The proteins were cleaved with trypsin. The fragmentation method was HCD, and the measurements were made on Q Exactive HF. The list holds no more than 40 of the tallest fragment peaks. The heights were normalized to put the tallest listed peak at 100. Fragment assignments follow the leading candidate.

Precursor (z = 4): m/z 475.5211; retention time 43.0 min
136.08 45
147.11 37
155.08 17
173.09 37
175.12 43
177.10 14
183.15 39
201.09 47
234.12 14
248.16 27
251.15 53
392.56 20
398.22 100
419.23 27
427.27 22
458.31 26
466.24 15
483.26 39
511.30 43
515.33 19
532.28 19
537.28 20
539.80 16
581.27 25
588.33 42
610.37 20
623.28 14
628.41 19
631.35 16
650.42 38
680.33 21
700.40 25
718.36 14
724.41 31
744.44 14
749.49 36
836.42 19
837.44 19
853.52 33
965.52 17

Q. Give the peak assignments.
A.
mz,ion
147.11,y1
248.16,y2
251.15,b2
392.56,y12 3+
398.22,b3
419.23,y8 2+
483.26,y10 2+
511.30,b4
539.80,y11 2+
588.33,y12 2+
610.37,b5
700.40,y7
724.41,b6
965.52,y10

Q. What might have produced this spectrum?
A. IHFIVNPIAGHGNAPLTK
Confidence: 99%

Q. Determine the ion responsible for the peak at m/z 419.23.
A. m/z: 419.23 | Ion: y8 2+ | Description: the last 8 residues (HGNAPLTK), charge 2+

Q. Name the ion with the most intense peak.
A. At m/z 398.22: b3, corresponding to the first 3 residues (IHF), charge 1+.

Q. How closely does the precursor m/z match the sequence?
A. The theoretical m/z is 475.5204, which gives an error of +1.4 ppm.

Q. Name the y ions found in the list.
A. y1, y2, y7, y8, y10, y11 and y12.